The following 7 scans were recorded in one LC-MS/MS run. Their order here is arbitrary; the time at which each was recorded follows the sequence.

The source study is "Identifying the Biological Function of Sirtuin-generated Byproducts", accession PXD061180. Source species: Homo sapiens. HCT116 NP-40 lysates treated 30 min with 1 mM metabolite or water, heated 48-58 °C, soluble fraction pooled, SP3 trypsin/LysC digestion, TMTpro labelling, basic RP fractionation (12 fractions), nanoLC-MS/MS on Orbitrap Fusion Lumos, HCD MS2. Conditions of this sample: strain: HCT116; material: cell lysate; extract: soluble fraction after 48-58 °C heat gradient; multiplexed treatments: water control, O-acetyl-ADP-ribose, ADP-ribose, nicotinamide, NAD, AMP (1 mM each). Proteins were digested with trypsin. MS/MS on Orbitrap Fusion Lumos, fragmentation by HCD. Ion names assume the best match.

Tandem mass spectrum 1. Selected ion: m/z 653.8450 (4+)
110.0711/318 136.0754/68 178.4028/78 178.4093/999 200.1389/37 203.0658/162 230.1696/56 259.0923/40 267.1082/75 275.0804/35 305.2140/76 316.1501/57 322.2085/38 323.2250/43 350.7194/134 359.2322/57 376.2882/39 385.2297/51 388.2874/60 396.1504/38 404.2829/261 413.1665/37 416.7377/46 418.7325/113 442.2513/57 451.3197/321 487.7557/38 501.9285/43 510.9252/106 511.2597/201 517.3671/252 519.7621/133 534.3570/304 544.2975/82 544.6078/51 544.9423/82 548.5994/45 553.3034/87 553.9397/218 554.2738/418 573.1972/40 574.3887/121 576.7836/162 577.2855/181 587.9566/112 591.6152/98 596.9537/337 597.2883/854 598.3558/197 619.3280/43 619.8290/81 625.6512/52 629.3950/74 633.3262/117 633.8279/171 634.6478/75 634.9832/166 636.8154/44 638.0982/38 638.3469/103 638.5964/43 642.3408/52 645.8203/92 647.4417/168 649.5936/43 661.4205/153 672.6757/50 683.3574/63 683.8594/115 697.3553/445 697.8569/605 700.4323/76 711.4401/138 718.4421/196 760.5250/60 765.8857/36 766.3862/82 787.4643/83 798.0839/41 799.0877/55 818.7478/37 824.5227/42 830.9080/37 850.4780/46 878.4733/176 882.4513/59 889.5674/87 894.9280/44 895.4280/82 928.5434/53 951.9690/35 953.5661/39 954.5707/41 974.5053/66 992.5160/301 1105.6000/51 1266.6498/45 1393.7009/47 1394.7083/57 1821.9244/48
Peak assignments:
  451.3197 y1 +K[TMTpro]
  598.3558 y2 +M[Oxidation]
  711.4401 y3 +L
  824.5227 y4 +L
  953.5661 y5 +E
  418.7325 b4^2
  519.7621 b6^2 +SD
  576.7836 b7^2 +N
  633.3262 b8^2 +L
  1393.7009 b9 +Q
  697.3553 b9^2
  765.8857 b10^2 +H
  510.9252 b10^3
  553.9397 b11^3 +E
  894.9280 b12^2 +E
  596.9537 b12^3
  634.6478 b13^3 +L
  534.3570 y2-64
  647.4417 y3-64
  760.5250 y4-64
  889.5674 y5-64
  649.5936 precursor-17^4
  396.1504 internal HEE
  110.0711 Imm-H
  136.0754 Imm-Y
  305.2140 tag ion
  554.2738 b11^3 isotope
  577.2855 b7^2 isotope
  633.8279 b8^2 isotope
  634.9832 b13^3 isotope
  697.8569 b9^2 isotope
  895.4280 b12^2 isotope
  954.5707 y5 isotope
  1394.7083 b9 isotope
Candidates:
1. [TMTpro]-RPYDSDNLQHEELLM[Oxidation]K[TMTpro], probability 0.99
Recorded at 25.8 min

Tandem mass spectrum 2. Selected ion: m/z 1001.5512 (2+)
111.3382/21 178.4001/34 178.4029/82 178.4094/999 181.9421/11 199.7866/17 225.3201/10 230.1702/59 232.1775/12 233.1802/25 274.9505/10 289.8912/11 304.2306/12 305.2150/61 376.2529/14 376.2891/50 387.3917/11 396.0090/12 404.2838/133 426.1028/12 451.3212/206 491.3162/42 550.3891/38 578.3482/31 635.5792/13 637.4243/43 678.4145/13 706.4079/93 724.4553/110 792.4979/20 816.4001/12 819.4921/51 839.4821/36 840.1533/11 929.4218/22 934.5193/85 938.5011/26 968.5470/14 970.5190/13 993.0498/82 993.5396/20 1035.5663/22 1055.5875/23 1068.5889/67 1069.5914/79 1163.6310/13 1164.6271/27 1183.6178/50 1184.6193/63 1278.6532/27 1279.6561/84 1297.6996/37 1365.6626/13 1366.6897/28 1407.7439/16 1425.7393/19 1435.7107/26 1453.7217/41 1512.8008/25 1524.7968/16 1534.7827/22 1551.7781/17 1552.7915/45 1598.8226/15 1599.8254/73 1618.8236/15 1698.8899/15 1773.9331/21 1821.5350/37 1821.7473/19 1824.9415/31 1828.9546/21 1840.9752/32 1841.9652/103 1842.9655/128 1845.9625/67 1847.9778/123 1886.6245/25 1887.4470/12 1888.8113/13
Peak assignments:
  451.3212 y1 +K[TMTpro]
  550.3891 y2 +V
  637.4243 y3 +S
  724.4553 y4 +S
  839.4821 y5 +D
  1068.5889 y7 +TQ
  1183.6178 y8 +D
  1598.8226 y12
  404.2838 b1 +[TMTpro]-V
  491.3162 b2 +S
  578.3482 b3 +S
  706.4079 b4 +Q
  819.4921 b5 +I
  934.5193 b6 +D
  1035.5663 b7 +T
  1163.6310 b8 +Q
  1278.6532 b9 +D
  1551.7781 b12 +SSV
  1407.7439 y10-17
  376.2891 a1
  678.4145 a4
  993.0498 precursor-17^2
  305.2150 tag ion
  1069.5914 y7 isotope
  1184.6193 y8 isotope
Candidates:
1. [TMTpro]-VSSQIDTQDSSVK[TMTpro], probability 0.99
Recorded at 19.3 min

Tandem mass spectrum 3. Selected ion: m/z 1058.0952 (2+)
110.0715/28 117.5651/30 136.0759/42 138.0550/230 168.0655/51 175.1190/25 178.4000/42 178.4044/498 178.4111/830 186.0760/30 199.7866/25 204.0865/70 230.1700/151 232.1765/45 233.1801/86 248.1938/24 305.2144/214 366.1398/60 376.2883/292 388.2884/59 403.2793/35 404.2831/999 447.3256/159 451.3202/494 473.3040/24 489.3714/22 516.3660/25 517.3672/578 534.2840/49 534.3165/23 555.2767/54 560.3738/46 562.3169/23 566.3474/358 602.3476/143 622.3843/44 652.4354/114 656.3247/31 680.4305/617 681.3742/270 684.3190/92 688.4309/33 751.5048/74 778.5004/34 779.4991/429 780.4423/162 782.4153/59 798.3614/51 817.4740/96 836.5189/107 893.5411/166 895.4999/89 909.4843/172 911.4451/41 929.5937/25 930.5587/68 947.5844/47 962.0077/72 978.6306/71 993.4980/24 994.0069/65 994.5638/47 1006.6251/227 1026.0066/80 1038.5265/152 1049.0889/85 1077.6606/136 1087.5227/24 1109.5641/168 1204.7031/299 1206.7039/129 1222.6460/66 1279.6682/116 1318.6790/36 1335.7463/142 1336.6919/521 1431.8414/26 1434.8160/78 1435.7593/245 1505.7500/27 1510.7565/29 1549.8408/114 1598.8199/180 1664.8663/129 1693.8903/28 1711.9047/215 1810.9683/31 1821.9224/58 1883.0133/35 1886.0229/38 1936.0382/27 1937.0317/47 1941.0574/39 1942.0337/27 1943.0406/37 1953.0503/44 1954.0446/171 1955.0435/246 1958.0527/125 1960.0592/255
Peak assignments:
  451.3202 y1 +K[TMTpro]
  566.3474 y2 +D
  681.3742 y3 +D
  780.4423 y4 +V
  909.4843 y5 +E
  1038.5265 y6 +E
  1109.5641 y7 +A
  1222.6460 y8 +L
  1279.6682 y9 +G
  1336.6919 y10 +G
  1435.7593 y11 +V
  1598.8199 y12 +Y
  1711.9047 y13 +L
  404.2831 b1 +[TMTpro]-V
  517.3672 b2 +L
  680.4305 b3 +Y
  779.4991 b4 +V
  836.5189 b5 +G
  893.5411 b6 +G
  1006.6251 b7 +L
  1077.6606 b8 +A
  1206.7039 b9 +E
  1335.7463 b10 +E
  1434.8160 b11 +V
  1549.8408 b12 +D
  1664.8663 b13 +D
  1318.6790 y10-18
  1693.8903 y13-18
  376.2883 a1
  489.3714 a2
  652.4354 a3
  751.5048 a4
  978.6306 a7
  1049.0889 precursor-18^2
  136.0759 Imm-Y
  305.2144 tag ion
Candidates:
1. [TMTpro]-VLYVGGLAEEVDDK[TMTpro], probability 0.99
Recorded at 79.1 min

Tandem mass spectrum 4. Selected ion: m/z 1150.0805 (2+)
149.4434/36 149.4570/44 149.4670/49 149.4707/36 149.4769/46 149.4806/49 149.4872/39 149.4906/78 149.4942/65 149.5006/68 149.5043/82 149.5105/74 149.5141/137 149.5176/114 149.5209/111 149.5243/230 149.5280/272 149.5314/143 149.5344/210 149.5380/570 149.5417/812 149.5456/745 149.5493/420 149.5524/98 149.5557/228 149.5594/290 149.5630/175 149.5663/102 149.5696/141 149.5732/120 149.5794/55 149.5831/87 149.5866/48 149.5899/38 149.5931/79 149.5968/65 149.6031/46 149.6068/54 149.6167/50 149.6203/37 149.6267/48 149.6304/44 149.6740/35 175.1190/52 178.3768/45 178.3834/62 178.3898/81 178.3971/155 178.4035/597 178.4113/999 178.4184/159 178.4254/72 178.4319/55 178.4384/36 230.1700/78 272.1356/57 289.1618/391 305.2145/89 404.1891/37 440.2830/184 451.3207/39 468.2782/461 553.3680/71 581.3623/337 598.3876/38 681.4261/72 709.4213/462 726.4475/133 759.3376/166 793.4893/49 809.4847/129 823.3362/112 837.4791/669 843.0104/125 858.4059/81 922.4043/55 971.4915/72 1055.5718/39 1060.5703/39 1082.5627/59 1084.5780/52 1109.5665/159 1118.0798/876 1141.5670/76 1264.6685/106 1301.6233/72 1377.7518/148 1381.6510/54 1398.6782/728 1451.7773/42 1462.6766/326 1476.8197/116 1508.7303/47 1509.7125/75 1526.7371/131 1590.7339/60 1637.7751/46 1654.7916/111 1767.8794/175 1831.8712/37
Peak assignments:
  175.1190 y1 +R
  289.1618 y2 +N
  404.1891 y3 +D
  823.3362 y7
  922.4043 y8 +V
  1462.6766 y13
  1590.7339 y14 +Q
  1831.8712 y16 +LQ
  468.2782 b1 +[TMTpro]-Y
  581.3623 b2 +L
  709.4213 b3 +Q
  837.4791 b4 +Q
  1264.6685 b8
  1377.7518 b9 +L
  1476.8197 b10 +V
  272.1356 y2-17
  759.3376 y7-64
  858.4059 y8-64
  971.4915 y9-64
  1084.5780 y10-64
  1301.6233 y12-64
  1398.6782 y13-64
  1526.7371 y14-64
  1654.7916 y15-64
  1767.8794 y16-64
  440.2830 a1
  553.3680 a2
  681.4261 a3
  809.4847 a4
  1118.0798 precursor-64^2
  1141.5670 precursor-17^2
  305.2145 tag ion
Candidates:
1. [TMTpro]-YLQQPGC[Carbamidomethyl]LLVGTNM[Oxidation]DNR, probability 0.99
Recorded at 48.9 min

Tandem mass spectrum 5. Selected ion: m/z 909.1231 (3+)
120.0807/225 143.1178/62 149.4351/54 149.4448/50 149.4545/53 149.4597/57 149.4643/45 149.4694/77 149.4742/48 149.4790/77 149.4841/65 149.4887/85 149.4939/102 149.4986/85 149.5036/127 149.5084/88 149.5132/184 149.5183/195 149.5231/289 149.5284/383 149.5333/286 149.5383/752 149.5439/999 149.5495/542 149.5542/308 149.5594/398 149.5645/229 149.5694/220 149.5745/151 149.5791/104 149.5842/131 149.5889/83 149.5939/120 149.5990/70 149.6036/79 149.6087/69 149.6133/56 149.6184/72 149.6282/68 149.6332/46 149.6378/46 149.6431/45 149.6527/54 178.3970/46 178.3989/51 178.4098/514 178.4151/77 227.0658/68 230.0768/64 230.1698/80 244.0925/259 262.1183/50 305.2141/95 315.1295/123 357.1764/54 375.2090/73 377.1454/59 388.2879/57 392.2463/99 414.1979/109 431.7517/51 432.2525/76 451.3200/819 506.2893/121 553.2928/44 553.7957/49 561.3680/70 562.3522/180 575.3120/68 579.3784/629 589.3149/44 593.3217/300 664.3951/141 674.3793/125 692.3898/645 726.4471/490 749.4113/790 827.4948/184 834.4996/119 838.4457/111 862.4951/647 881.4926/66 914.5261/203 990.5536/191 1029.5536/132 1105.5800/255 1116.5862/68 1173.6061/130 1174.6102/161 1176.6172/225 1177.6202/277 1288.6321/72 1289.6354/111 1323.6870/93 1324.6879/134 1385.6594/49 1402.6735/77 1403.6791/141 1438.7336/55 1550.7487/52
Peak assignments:
  451.3200 y1 +K[TMTpro]
  579.3784 y2 +Q
  726.4471 y3 +F
  827.4948 y4 +T
  914.5261 y5 +S
  1029.5536 y6 +D
  1116.5862 y7 +S
  1173.6061 y8 +G
  1288.6321 y9 +D
  1402.6735 y10 +N
  392.2463 b1 +[TMTpro]-S
  506.2893 b2 +N
  593.3217 b3 +S
  692.3898 b4 +V
  749.4113 b5 +G
  862.4951 b6 +I
  990.5536 b7 +Q
  1105.5800 b8 +D
  1176.6172 b9 +A
  1323.6870 b10 +F
  561.3680 y2-18
  562.3522 y2-17
  1385.6594 y10-17
  575.3120 b3-18
  674.3793 b4-18
  664.3951 a4
  834.4996 a6
  315.1295 internal QDA
  357.1764 internal IQD
  377.1454 internal FND
  414.1979 internal GIQD
  120.0807 Imm-F
  305.2141 tag ion
  1174.6102 y8 isotope
  1177.6202 b9 isotope
  1289.6354 y9 isotope
  1324.6879 b10 isotope
Candidates:
1. [TMTpro]-SNSVGIQDAFNDGSDSTFQK[TMTpro], probability 0.99
Recorded at 47.5 min

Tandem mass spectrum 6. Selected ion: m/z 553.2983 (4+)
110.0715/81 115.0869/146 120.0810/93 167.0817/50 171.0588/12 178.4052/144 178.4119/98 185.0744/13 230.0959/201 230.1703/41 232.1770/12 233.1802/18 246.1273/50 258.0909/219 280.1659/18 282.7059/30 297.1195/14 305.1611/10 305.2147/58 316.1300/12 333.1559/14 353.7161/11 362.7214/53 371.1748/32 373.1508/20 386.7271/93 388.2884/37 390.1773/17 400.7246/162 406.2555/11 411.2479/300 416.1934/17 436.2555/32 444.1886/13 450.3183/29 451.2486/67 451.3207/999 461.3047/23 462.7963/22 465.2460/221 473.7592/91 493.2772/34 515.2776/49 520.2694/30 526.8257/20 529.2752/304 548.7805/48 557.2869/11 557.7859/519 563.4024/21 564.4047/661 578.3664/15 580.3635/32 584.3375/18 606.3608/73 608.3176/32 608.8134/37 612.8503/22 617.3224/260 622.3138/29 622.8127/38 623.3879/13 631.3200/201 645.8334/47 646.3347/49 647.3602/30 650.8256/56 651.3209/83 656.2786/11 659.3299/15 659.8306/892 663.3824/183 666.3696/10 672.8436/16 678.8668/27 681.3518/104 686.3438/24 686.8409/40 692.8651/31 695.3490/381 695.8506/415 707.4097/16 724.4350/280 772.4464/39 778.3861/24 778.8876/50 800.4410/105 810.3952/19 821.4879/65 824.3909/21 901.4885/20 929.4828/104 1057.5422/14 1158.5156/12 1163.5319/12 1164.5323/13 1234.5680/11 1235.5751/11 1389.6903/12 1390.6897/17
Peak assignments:
  451.3207 y1 +K[TMTpro]
  564.4047 y2 +L
  282.7059 y2^2
  724.4350 y3 +C[Carbamidomethyl]
  362.7214 y3^2
  821.4879 y4 +P
  411.2479 y4^2
  436.2555 b1 +[TMTpro]-M
  493.2772 b2 +G
  606.3608 b3 +L
  663.3824 b4 +G
  800.4410 b5 +H
  400.7246 b5^2
  929.4828 b6 +E
  465.2460 b6^2
  1057.5422 b7 +Q
  529.2752 b7^2
  557.7859 b8^2 +G
  631.3200 b9^2 +F
  659.8306 b10^2 +G
  1389.6903 b11 +A
  695.3490 b11^2
  707.4097 y3-17
  520.2694 b7-18^2
  548.7805 b8-18^2
  622.3138 b9-18^2
  622.8127 b9-17^2
  650.8256 b10-18^2
  651.3209 b10-17^2
  686.3438 b11-18^2
  686.8409 b11-17^2
  578.3664 a3
  772.4464 a5
  901.4885 a6
  230.0959 internal PC[Carbamidomethyl]-28
  258.0909 internal PC[Carbamidomethyl]
  333.1559 internal QGF
  371.1748 internal PC[Carbamidomethyl]L
  390.1773 internal QGFG
  110.0715 Imm-H
  120.0810 Imm-F
  305.2147 tag ion
  695.8506 b11^2 isotope
  1390.6897 b11 isotope
Candidates:
1. [TMTpro]-MGLGHEQGFGAPC[Carbamidomethyl]LK[TMTpro], probability 0.99
Recorded at 42.1 min

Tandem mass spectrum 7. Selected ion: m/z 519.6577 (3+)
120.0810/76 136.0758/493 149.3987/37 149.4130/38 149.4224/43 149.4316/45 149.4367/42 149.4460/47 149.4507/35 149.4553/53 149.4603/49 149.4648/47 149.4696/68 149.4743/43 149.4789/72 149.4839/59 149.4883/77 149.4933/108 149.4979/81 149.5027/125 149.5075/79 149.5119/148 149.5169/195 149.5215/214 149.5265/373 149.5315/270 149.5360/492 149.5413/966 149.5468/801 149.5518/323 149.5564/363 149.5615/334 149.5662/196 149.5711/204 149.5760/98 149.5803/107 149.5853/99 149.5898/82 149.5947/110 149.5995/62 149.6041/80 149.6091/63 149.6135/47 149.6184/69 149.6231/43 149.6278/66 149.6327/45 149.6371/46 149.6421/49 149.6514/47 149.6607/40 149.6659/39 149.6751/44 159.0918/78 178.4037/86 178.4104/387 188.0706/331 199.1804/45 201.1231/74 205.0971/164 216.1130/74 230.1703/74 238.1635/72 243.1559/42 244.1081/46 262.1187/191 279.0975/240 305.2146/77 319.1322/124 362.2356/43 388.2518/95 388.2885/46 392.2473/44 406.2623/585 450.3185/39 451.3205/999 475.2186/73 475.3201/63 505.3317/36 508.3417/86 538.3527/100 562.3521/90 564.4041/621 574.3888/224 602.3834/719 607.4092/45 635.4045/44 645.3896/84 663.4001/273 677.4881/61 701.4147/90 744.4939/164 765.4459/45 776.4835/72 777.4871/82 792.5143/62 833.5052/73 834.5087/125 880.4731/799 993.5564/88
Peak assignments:
  451.3205 y1 +K[TMTpro]
  564.4041 y2 +L
  677.4881 y3 +L
  792.5143 y4 +D
  406.2623 b1 +[TMTpro]-T
  602.3834 b3 +PV
  765.4459 b4 +Y
  880.4731 b5 +D
  993.5564 b6 +L
  388.2518 y4-17^2
  475.3201 a2
  574.3888 a3
  475.2186 internal PVYD
  136.0758 Imm-Y
  305.2146 tag ion
Candidates:
1. [TMTpro]-TPVYDLLK[TMTpro], probability 0.98
Recorded at 68.0 min